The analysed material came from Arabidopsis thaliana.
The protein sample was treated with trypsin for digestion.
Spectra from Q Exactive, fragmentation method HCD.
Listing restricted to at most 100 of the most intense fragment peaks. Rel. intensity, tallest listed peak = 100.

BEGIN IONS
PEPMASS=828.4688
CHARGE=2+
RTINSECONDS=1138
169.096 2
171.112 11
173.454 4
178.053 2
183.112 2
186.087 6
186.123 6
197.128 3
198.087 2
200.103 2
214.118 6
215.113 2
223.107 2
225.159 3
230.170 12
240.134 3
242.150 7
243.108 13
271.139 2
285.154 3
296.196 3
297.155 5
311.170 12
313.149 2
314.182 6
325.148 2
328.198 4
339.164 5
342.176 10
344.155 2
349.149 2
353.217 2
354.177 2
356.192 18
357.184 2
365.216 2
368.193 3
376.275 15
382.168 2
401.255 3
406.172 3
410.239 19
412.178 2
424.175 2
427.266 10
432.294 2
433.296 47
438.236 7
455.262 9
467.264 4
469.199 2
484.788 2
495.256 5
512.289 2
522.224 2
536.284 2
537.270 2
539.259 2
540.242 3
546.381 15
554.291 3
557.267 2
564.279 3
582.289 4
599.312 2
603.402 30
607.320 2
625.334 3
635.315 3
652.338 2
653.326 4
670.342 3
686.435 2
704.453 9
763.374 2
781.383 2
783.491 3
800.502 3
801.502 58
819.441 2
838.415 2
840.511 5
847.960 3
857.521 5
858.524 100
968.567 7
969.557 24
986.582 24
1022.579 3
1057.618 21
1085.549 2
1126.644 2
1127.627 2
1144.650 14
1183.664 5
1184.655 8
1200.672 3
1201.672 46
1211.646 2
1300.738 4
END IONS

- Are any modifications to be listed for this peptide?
  Yes. Modification list: a TMT 6/10/11-plex tag on K16.

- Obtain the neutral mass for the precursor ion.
  That works out to 1654.923 Da: (m/z − 1.00728) × 2.

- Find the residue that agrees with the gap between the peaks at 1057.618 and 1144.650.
  The spacing comes out at 87.032. That corresponds to serine (S), residue mass 87.032.

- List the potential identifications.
  LGANVGSAQGPTGLGK(tmt) (99%)

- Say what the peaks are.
  171.112 -> b_2, 186.087 -> int. AN, 186.123 -> int. NV-CO, 200.103 -> int. AQ, 214.118 -> int. NV, 230.170 -> whole tag, 242.150 -> b_3, 243.108 -> int. GAN, 271.139 -> int. NVG, 285.154 -> int. ANV, 313.149 -> int. GPTG, 328.198 -> a_4, 339.164 -> b_4-NH3, 342.176 -> int. GANV, 344.155 -> int. GSAQ, 354.177 -> int. AQGP, 356.192 -> b_4, 376.275 -> y_1, 427.266 -> a_5, 433.296 -> y_2, 438.236 -> b_5-NH3, 455.262 -> b_5, 484.788 -> y_8-H2O²⁺, 495.256 -> b_6-NH3, 546.381 -> y_3, 582.289 -> b_7-NH3, 599.312 -> b_7, 603.402 -> y_4, 652.338 -> b_8-H2O, 653.326 -> b_8-NH3, 686.435 -> y_5-H2O, 704.453 -> y_5, 781.383 -> b_9-NH3, 783.491 -> y_6-H2O, 801.502 -> y_6, 840.511 -> y_7-H2O, 858.524 -> y_7, 968.567 -> y_8-H2O, 969.557 -> y_8-NH3, 986.582 -> y_8, 1057.618 -> y_9, 1126.644 -> y_10-H2O, 1127.627 -> y_10-NH3, 1144.650 -> y_10, 1183.664 -> y_11-H2O, 1184.655 -> y_11-NH3, 1201.672 -> y_11, 1300.738 -> y_12